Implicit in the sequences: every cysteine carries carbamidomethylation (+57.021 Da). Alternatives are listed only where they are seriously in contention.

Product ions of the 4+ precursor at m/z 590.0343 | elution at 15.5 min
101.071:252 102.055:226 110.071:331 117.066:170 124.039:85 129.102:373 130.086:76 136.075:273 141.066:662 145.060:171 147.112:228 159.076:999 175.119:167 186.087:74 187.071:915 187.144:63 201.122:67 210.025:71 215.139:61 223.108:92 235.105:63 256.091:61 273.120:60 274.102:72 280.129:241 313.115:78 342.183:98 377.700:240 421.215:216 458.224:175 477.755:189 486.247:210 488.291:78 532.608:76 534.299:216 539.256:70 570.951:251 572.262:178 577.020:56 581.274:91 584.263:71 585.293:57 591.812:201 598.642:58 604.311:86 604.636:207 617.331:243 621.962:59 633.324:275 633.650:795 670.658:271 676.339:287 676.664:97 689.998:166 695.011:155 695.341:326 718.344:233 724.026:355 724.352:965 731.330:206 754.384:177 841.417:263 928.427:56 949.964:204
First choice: GESGQSTN[+0.9840]REQDLLSHEQKGR, probability 50% or GESGQSTNREQ[+0.9840]DLLSHEQKGR, probability 40%
Protein: Semenogelin-1 (SEMG1, P04279)
Protein positions: 405-425
Protein's organism: Homo sapiens
Peak labels for the leading candidate: 175.119 is y1 | 488.291 is y4 | 617.331 is y5 | 754.384 is y6 | 377.700 is y6^2+ | 841.417 is y7 | 421.215 is y7^2+ | 477.755 is y8^2+ | 534.299 is y9^2+ | 591.812 is y10^2+ | 532.608 is y13^3+ | 570.951 is y14^3+ | 604.636 is y15^3+ | 949.964 is y16^2+ | 633.650 is y16^3+ | 676.339 is y17^3+ | 695.341 is y18^3+ | 724.352 is y19^3+ | 187.071 is b2 | 274.102 is b3 | 256.091 is b3-18 | 313.115 is b4-18 | 159.076 is a2 | 117.066 is int SG-28 | 145.060 is int SG | 186.087 is int GQ | 201.122 is int LS | 273.120 is int SGQ | 101.071 is immonium Q | 102.055 is immonium E | 110.071 is immonium H

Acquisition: Organism of origin: Homo sapiens. Sample conditions: material: ejaculated spermatozoa. Enzyme used for proteolysis: trypsin. Fragmented using HCD.